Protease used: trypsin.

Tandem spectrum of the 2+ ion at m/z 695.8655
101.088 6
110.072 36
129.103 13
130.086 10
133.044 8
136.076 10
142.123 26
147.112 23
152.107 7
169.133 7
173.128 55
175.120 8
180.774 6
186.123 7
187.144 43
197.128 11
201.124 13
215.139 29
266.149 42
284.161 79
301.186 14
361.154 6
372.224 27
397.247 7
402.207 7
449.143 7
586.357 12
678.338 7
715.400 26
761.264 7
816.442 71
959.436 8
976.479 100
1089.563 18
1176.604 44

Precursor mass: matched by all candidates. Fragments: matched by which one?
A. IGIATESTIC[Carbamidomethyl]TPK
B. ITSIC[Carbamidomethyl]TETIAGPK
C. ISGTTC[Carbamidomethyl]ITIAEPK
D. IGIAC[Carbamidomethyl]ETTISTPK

ITSIC[Carbamidomethyl]TETIAGPK (B). Matched b and y ions: 1 for A, 10 for B, 2 for C and 1 for D.

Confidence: 99%
Ion assignments: y9 976.48; b3-H2O 284.16; y8 816.44; int SI-CO 173.13; y11 1176.60; a2 187.14; b2 215.14; y4 372.22; y7 715.40; y1 147.11; y10 1089.56; y3 301.19; int SI 201.12; y1-H2O 129.10; y6 586.36; b2-H2O 197.13; y1-NH3 130.09; imm(C(cam)) 133.04; b4-H2O 397.25; int SIC[Carbamidomethyl] 361.15